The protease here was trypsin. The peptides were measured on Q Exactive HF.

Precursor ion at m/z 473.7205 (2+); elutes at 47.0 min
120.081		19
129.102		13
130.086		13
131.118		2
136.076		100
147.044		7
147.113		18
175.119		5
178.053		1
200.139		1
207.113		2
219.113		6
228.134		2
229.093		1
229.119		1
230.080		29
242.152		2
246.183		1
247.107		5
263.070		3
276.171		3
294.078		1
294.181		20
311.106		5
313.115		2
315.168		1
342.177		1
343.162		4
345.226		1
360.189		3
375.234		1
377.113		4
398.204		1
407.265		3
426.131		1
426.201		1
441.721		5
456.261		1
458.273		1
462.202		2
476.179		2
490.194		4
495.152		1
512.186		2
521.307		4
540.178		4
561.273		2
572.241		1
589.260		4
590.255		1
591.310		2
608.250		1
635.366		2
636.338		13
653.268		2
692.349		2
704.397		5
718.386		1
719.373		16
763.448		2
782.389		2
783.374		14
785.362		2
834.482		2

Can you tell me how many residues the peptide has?
Residues: 7.

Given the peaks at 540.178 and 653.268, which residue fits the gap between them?
It works out to 113.090, which fits leucine or isoleucine (L/I) (residue mass 113.084).

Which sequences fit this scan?
YM[+15.9949]DNIFK
Probability correct: 0.99

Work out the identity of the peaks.
136.076 immonium Y
294.181 y(2)
120.081 immonium F
147.113 y(1)
719.373 y(6)-CH4SO
783.374 y(6)
129.102 y(1)-H2O
636.338 y(5)
130.086 y(1)-NH3
441.721 precursor-CH4SO^2
247.107 b(2)-CH4SO
311.106 b(2)
343.162 internal DNI
490.194 internal M[+15.9949]DNI
377.113 internal M[+15.9949]DN
521.307 y(4)
540.178 b(4)
589.260 b(5)-CH4SO
276.171 y(2)-H2O
407.265 y(3)
263.070 internal M[+15.9949]D
476.179 b(4)-CH4SO
228.134 internal NI
653.268 b(5)
200.139 internal NI-CO
426.131 b(3)

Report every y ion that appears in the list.
y1, y2, y3, y4, y5 and y6.

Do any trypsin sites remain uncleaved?
No.

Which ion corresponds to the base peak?
m/z 136.076 is immonium Y: the immonium ion of tyrosine.

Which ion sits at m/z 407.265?
m/z 407.265 is labelled y(3), which refers to the last 3 residues (IFK), charge 1+.